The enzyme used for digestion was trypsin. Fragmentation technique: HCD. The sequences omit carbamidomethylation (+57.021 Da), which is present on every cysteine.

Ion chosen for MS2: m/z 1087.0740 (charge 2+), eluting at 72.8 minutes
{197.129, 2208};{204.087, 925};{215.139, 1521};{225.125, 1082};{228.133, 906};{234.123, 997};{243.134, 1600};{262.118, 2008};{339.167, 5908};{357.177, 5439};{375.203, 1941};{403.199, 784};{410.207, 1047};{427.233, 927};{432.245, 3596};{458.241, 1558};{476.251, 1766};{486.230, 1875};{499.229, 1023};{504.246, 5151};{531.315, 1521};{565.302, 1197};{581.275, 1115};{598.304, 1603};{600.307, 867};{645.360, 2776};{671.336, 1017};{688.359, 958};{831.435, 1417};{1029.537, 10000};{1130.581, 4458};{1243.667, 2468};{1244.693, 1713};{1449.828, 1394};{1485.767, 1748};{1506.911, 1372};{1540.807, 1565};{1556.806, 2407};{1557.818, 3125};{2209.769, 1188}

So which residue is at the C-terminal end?
Lysine, symbol K.

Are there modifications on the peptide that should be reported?
Modifications to report: none.

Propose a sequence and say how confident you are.
EINFIANQLTPTWNVGLDK - firm

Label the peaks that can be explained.
215.14: a2
225.13: b2-H2O
228.13: int. IN
234.12: int. NF-CO
243.13: b2
262.12: int. NF
339.17: b3-H2O
357.18: b3
375.20: int. INF
427.23: int. IANQ
432.25: y4
476.25: a4
486.23: b4-H2O
499.23: int. PTWN
504.25: b4
531.32: y5
600.31: b5-NH3
645.36: y6
671.34: b6-NH3
831.44: y7
1029.54: y9
1130.58: y10
1243.67: y11
1485.77: y13
1556.81: y14
1557.82: y14 isotope

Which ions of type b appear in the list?
b2, b3 and b4.

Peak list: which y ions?
y4, y5, y6, y7, y9, y10, y11, y13 and y14.